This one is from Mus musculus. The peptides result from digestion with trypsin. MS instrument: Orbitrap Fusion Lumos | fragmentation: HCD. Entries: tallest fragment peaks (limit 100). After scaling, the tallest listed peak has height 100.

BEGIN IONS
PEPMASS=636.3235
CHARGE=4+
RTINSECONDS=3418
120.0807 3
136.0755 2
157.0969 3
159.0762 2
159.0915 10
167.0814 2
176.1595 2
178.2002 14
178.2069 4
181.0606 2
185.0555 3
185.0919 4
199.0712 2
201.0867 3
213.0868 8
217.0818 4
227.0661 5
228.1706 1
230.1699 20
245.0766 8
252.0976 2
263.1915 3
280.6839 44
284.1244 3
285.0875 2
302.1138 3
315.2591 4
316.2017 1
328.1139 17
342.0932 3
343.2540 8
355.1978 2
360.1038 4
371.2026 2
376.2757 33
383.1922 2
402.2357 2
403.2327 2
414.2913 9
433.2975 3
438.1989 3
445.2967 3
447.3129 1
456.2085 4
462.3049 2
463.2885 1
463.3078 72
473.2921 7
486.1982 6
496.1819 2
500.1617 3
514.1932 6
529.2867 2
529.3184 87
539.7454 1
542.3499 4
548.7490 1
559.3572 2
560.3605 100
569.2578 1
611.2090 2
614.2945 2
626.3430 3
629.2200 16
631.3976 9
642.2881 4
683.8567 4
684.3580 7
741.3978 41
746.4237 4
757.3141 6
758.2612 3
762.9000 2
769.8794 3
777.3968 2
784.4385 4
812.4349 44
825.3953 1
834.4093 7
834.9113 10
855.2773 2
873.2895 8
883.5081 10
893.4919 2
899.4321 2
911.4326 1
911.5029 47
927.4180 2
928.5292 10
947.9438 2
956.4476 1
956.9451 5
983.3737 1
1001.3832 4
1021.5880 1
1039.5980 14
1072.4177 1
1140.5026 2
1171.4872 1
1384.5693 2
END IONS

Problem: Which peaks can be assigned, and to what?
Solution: 560.3605 -> y3, 463.3078 -> y2, 280.6839 -> y3^2, 376.2757 -> y1, 230.1699 -> whole tag, 328.1139 -> int. DPD, 629.2200 -> int. PDDWD, 1039.5980 -> b8, 834.9113 -> b13^2 iso1, 159.0915 -> immonium W, 631.3976 -> y4, 834.4093 -> b13^2, 514.1932 -> int. PDDW, 746.4237 -> y5, 542.3499 -> y3-H2O, 683.8567 -> b11^2, 360.1038 -> int. DED, 445.2967 -> y2-H2O, 284.1244 -> int. ADP, 626.3430 -> b10^2, 758.2612 -> int. PDDWDE, 342.0932 -> int. DED-H2O, 383.1922 -> int. PDAV, 316.2017 -> y4^2, 956.4476 -> b15^2, 1021.5880 -> b8-H2O

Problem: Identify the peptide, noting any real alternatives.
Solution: IADPDAVK[TMT6plex]PDDWDEDAPSK[TMT6plex]
Certainty: near certain, 99%

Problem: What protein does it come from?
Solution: Calnexin (Canx, P35564), residues 294 to 312.

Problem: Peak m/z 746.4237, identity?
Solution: For m/z 746.4237, the assignment is y5: the last 5 residues (DAPSK), charge 1+.

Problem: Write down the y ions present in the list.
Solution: y1, y2, y3, y4 and y5.

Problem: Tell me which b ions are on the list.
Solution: b8, b10, b11, b13 and b15.